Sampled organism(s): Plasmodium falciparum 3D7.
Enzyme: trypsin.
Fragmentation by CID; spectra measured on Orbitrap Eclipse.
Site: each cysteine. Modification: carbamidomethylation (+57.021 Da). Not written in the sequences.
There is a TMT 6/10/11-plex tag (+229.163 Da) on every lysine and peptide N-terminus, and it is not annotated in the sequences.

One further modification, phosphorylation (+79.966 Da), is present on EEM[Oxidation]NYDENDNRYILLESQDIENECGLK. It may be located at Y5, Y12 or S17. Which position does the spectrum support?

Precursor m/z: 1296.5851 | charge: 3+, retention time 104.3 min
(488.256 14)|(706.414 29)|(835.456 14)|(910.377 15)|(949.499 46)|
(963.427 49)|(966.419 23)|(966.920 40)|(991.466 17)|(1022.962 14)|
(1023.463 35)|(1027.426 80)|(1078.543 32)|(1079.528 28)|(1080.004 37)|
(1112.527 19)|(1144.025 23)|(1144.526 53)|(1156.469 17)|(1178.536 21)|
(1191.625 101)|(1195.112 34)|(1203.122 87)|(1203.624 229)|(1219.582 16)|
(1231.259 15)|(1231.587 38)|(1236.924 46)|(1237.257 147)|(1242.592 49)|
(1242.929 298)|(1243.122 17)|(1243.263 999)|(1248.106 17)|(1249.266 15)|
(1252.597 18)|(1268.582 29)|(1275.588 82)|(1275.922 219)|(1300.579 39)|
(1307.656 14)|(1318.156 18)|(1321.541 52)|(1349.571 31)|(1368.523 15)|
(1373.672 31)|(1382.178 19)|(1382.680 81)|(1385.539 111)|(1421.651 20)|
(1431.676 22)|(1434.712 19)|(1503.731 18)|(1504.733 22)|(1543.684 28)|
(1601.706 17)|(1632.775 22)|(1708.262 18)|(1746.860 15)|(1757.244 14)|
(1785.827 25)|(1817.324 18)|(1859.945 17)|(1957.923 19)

Site = S17; peptide = EEM[Oxidation]NYDENDNRYILLES[Phospho]QDIENECGLK. The fragment evidence, b13++ at 966.419, b16++ at 1144.025 and y11+ at 1601.706, agrees with S17 but not with Y12. What is seen for b6+ at 1027.426, b16++ at 1144.025 and b9+ at 1385.539 fits S17 and does not fit Y5.

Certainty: high, 99%
Peak labels: 1203.624 (y18-H3PO4++ M+1), 1385.539 (b9+), 1191.625 (y8+), 1203.122 (y18-H3PO4++), 1027.426 (b6+), 1144.526 (b16++ M+1), 1321.541 (b9-CH4SO+), 963.427 (b6-CH4SO+), 949.499 (y6+), 966.920 (b13++ M+1), 1078.543 (y7+), 706.414 (y4+), 1144.025 (b16++), 966.419 (b13++), 1504.733 (y11-H3PO4+ M+1), 1632.775 (y12-H3PO4+), 1178.536 (b17-H3PO4++), 1434.712 (y10+), 1382.178 (y21-H3PO4++), 1503.731 (y11-H3PO4+), 1601.706 (y11+), 1156.469 (b7+), 1368.523 (b9-NH3+), 1022.962 (b14++), 488.256 (b2+), 835.456 (y5+)